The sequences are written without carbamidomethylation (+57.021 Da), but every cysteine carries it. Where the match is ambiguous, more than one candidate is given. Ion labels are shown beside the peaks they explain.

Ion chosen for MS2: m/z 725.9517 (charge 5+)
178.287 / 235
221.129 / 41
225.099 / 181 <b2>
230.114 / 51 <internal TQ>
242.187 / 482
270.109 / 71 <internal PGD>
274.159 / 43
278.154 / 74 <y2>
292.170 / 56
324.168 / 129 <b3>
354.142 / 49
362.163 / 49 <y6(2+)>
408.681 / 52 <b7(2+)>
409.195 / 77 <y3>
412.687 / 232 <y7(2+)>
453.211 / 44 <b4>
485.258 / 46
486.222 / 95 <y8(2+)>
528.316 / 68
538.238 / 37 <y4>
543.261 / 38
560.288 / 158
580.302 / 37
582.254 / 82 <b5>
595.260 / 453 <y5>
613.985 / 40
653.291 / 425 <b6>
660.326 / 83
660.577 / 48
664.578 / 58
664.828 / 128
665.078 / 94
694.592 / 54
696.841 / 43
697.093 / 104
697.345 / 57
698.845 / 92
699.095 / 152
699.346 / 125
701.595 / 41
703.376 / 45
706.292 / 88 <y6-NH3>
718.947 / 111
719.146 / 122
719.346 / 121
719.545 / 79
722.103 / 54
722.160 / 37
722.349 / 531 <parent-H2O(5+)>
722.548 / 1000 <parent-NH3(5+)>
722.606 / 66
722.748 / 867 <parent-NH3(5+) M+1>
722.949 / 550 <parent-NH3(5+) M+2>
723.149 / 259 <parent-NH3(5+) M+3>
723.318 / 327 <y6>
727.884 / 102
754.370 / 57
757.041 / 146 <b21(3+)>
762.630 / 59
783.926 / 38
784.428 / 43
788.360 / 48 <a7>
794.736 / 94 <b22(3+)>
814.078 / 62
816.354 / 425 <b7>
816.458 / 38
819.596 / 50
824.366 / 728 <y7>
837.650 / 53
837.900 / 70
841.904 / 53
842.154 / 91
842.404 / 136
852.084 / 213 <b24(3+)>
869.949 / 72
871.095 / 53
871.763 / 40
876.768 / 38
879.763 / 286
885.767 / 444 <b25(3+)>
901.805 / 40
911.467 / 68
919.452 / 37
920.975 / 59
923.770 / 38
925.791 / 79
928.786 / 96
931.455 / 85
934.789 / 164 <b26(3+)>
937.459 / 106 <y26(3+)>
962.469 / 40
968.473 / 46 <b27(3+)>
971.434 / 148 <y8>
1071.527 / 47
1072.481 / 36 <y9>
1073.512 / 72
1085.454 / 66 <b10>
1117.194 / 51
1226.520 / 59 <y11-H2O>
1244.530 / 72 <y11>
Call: SHVEEAYPGDILGLHNHGTIQIGDTFTQGEMMK [0.99]
Mods: none
Formula: C157H241N43O52S2
Theoretical neutral mass: 3624.6977 Da
Error: +6.7 ppm
Matched intensity: 63%
Species: Escherichia coli
Observed mass: 3624.722 Da
Order taken from the database: S1-H2, P8-D10, I11-Q21, G23-D24, M32-K33

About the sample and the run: The sample was taken from Escherichia coli. Conditions of this sample: fraction: peptide SEC fraction 6. Digestion protease: trypsin. Data were collected with HCD fragmentation on Orbitrap Fusion Lumos.